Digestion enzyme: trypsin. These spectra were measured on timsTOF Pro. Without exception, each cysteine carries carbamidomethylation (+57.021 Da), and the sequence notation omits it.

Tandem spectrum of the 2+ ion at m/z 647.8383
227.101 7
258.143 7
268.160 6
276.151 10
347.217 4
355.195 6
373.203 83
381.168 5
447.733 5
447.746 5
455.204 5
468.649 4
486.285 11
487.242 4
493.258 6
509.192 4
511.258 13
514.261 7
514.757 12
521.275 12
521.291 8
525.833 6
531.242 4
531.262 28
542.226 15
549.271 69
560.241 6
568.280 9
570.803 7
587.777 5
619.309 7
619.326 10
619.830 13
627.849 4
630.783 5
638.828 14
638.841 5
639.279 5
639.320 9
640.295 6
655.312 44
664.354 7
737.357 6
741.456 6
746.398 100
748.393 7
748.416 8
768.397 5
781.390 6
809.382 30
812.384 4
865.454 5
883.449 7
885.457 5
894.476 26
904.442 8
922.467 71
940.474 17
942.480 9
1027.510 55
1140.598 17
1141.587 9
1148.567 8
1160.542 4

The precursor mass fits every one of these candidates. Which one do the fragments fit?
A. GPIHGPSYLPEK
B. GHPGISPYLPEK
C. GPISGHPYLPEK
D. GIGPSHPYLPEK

It's C: GPISGHPYLPEK.

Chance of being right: 0.99
Identified fragments:
* 227.101 = int PE
* 258.143 = y2-H2O
* 268.160 = b3
* 276.151 = y2
* 355.195 = b4
* 373.203 = y3
* 486.285 = y4
* 511.258 = int HPYL
* 514.261 = y9++
* 521.275 = a6
* 531.262 = b6-H2O
* 549.271 = b6
* 570.803 = y10++
* 619.326 = y11++
* 619.830 = y11++ isotope
* 638.841 = parent-H2O++
* 639.320 = parent-NH3++
* 746.398 = y6
* 781.390 = a8
* 809.382 = b8
* 865.454 = y7-H2O
* 883.449 = y7
* 894.476 = a9
* 904.442 = b9-H2O
* 922.467 = b9
* 940.474 = y8
* 1027.510 = y9
* 1140.598 = y10
* 1148.567 = b11